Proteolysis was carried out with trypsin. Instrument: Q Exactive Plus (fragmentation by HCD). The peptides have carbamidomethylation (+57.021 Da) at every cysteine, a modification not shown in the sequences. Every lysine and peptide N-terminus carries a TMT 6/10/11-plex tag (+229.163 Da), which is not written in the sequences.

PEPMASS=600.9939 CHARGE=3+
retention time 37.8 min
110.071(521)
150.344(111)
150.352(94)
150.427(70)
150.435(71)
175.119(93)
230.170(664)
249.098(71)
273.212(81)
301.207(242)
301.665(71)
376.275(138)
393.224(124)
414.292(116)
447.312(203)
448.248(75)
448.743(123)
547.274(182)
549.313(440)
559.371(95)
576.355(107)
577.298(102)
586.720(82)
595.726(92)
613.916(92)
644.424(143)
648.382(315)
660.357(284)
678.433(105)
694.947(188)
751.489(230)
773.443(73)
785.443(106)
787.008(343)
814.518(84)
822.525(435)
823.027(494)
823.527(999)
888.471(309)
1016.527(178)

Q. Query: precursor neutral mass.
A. A neutral mass of 1799.960 Da follows from (m/z − 1.00728) × 3.

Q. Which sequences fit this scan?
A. EGMILDQHVFINR, probability 0.99

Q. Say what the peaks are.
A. 110.071: immonium H, 175.119: y1, 230.170: intact tag, 393.224: y6 2+, 448.743: y7-NH3 2+, 547.274: b3, 549.313: y4, 577.298: b8 2+, 648.382: y5, 660.357: b4, 773.443: b5, 785.443: y6, 888.471: b6, 1016.527: b7

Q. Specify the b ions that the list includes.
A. b3, b4, b5, b6, b7 and b8.